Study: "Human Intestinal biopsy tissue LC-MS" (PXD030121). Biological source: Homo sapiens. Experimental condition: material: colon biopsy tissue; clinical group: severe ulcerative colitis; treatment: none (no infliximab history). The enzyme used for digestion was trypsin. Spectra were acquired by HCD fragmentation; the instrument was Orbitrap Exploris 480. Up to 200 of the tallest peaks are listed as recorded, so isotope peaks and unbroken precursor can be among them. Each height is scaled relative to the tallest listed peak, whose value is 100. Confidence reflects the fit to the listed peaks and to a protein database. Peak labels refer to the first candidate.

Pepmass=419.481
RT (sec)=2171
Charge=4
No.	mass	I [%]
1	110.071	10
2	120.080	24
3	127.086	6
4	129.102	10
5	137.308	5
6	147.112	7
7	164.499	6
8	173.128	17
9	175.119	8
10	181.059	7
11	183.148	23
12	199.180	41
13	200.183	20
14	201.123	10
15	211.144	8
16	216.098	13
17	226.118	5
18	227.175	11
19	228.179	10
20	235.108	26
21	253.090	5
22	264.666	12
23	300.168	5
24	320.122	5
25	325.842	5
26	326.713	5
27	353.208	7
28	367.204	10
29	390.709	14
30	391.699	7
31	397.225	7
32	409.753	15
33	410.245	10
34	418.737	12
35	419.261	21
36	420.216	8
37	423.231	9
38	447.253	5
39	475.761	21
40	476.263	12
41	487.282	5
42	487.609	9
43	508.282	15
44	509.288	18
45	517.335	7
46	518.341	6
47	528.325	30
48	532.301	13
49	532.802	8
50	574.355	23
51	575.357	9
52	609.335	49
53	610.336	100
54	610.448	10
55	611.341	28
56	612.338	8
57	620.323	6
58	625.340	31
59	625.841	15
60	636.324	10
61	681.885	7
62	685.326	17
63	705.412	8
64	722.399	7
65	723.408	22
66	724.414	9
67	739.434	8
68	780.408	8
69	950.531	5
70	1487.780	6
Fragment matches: 625.34 is y10(2+); 528.33 is y4; 475.76 is y8(2+); 625.84 is y10(2+) isotope; 390.71 is y6(2+); 216.10 is b2; 532.30 is y9(2+); 264.67 is y4(2+); 476.26 is y8(2+) isotope; 110.07 is H immonium; 532.80 is y9(2+) isotope; 175.12 is y1; 780.41 is y6; 681.89 is y11(2+); 397.23 is internal PIW; 447.25 is y7(2+); 487.28 is y12(3+)
ID: SQPIWIGLHDPQKR - 99%
Calculated monoisotopic mass: 1673.9002 Da
Bonds covered: 9 of 13
Protein match: Regenerating islet-derived protein 4 (REG4, Q9BYZ8)
Residues: 89-102
Precursor neutral mass: 1673.895 Da
Residues the ladder does not order: S1-Q2, H9-D10, P11-K13